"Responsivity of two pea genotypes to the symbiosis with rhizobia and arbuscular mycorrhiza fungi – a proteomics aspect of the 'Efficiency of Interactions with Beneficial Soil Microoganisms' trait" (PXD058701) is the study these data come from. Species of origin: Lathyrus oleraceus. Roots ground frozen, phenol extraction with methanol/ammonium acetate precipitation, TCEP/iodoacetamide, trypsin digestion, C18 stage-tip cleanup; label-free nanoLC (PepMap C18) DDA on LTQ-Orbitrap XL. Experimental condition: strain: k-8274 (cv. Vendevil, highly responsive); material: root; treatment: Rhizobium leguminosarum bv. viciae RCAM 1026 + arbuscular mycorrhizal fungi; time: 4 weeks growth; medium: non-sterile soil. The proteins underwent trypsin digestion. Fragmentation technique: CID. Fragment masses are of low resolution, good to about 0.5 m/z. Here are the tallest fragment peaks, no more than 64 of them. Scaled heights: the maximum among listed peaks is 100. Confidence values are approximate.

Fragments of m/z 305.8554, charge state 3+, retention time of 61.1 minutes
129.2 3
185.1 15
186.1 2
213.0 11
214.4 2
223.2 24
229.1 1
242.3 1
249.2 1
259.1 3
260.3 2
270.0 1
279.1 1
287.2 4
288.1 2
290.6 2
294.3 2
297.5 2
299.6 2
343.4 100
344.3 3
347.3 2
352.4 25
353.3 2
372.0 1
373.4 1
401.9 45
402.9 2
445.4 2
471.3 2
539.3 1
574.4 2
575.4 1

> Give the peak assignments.
y1-H2O 129.2; a2 185.1; b2 213.0; y4^2+ 223.2; y6-H2O^2+ 343.4; y6^2+ 352.4; y7^2+ 401.9; y4 445.4; b4 471.3; y5 574.4; y5 M+1 575.4

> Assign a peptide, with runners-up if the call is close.
LVEEGKIK [very strong]

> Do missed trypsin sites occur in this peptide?
Yes: after K6 (1 in all).

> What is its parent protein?
fructokinase (KIW84_058040, A0A9D4X3X4, Pisum sativum), residues 445 to 452 (shared; other genes: 8).

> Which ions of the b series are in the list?
b2 and b4.

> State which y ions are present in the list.
y4, y5, y6 and y7.